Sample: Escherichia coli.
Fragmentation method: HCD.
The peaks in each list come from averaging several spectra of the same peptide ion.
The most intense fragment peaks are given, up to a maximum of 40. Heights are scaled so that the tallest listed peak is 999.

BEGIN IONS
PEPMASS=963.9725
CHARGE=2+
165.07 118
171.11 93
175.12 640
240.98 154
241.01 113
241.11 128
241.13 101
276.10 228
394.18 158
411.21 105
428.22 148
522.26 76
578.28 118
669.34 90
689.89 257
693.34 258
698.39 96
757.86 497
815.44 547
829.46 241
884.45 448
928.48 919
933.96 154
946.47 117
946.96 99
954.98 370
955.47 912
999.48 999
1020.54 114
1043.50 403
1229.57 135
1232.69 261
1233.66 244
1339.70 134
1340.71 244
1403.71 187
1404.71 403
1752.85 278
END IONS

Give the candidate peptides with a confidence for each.
AVLEERADDMKFFAER
Conf.: confident
Next best: -

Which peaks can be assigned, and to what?
ion	m/z
y1	175.12
y5	669.34
y7	928.48
y8	1043.50
y10	1229.57
y11^2+	693.34
y12^2+	757.86
b2	171.11
b6	698.39
b8	884.45
b9	999.48
b15	1752.85
precursor-18^2+	954.98
precursor-17^2+	955.47

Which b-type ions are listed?
b2, b6, b8, b9 and b15.